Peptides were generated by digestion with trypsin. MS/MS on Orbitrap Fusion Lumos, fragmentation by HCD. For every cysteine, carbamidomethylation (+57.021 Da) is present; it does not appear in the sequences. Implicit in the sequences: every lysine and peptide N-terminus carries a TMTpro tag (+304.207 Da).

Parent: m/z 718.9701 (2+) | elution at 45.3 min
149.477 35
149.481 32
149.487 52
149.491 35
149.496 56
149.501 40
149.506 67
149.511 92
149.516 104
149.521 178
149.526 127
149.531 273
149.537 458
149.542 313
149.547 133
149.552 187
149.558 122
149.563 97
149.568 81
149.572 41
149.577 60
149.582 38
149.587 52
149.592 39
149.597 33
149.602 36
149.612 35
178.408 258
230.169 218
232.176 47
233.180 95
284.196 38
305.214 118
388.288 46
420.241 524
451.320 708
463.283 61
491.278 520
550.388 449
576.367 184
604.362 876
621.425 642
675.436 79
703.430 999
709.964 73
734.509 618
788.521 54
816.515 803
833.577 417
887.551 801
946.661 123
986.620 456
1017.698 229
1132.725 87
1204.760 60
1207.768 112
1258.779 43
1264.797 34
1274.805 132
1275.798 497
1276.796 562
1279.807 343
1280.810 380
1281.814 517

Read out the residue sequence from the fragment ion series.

The precursor has m/z 718.9701 and charge 2+, which gives a neutral mass of 1435.926 Da.

For the y series, read from the C-terminus and start from water plus a proton (19.018):
y1 451.320: +432.302 = K(+304.21)
y2 550.388: +99.068 = V
y3 621.425: +71.037 = A
y4 734.509: +113.084 = L/I
y5 833.577: +99.068 = V
y6 946.661: +113.084 = L/I
y7 1017.698: +71.037 = A
The whole peptide (MH+) lies 419.23 above the last y ion, matching D with the terminal +304.21

b ladder, read from the N-terminal end, beginning with a proton (1.007):
b1 420.241: +419.234 = D with the terminal +304.21
b2 491.278: +71.037 = A
b3 604.362: +113.084 = L/I
b4 703.430: +99.068 = V
b5 816.515: +113.085 = L/I
b6 887.551: +71.036 = A
b7 986.620: +99.069 = V
Step from the last b ion to MH+ less water: 432.30 = K(+304.21)

The spectrum is assigned to DAIVLAVK, calculated mass 1435.926 Da. Caveat: nothing in these steps tells L from I.

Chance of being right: 99%
Marked peaks: 284.196 int AIV | 305.214 cleaved tag | 420.241 b1 | 451.320 y1 | 463.283 a2 | 491.278 b2 | 550.388 y2 | 576.367 a3 | 604.362 b3 | 621.425 y3 | 675.436 a4 | 703.430 b4 | 709.964 parent-H2O++ | 734.509 y4 | 788.521 a5 | 816.515 b5 | 833.577 y5 | 887.551 b6 | 946.661 y6 | 986.620 b7 | 1017.698 y7